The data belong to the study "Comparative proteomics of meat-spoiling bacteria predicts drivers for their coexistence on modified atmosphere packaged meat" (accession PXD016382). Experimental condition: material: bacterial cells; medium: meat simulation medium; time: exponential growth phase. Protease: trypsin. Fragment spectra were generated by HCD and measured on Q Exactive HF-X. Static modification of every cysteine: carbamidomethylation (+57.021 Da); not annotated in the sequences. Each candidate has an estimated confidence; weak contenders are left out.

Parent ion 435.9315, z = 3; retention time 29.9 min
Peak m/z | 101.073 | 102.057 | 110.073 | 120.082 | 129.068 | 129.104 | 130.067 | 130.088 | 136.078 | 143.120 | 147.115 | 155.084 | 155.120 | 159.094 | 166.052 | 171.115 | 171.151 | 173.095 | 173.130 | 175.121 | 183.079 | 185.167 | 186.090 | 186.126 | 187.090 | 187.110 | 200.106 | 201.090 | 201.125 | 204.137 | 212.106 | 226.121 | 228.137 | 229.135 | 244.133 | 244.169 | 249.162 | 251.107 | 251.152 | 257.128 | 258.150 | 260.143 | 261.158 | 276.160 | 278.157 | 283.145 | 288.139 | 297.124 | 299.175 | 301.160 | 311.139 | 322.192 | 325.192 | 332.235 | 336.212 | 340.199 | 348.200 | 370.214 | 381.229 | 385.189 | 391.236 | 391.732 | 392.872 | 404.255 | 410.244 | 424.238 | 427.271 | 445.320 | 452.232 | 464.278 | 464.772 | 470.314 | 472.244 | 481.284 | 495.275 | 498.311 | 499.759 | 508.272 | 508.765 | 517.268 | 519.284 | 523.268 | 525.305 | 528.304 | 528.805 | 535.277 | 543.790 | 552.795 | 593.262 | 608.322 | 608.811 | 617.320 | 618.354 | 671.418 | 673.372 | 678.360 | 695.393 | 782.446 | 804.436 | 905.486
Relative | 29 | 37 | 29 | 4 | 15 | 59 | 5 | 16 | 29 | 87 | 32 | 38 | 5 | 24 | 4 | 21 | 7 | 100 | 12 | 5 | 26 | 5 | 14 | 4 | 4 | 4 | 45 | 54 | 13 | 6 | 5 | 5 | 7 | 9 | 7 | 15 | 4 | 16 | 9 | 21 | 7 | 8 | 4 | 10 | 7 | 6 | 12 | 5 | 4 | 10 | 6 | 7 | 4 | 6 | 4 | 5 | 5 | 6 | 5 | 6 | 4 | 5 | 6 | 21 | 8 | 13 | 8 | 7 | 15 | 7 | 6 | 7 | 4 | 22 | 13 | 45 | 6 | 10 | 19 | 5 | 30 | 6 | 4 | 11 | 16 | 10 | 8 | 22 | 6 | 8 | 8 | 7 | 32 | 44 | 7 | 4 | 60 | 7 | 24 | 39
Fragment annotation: 695.393 is y6 | 129.104 is y1-18 | 498.311 is b5 | 147.115 is y1 | 110.073 is H immonium | 481.284 is b5-17 | 130.088 is y1-17 | 244.169 is y2 | 495.275 is y4 | 427.271 is b4 | 410.244 is b4-17 | 470.314 is a5 | 381.229 is y3 | 348.200 is y6(2+) | 678.360 is y6-17
Ranking: {"KIANAISINHPK": "99%"}
Formula: C58H100N18O16
Error: +12.4 ppm
Intensity explained: 21%
Cleavages seen: 7 of 11
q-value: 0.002
Organism: Brochothrix thermosphacta
Order not fixed by the main ion series: K1-N4, S7-I8
Probable second peptide in the scan: AEAQTWVDKEK (3+, m/z 435.56): 201.090 is b2 | 276.160 is y2 | 404.255 is y3 | 519.284 is y4 | 618.354 is y5 | 804.436 is y6 | 905.486 is y7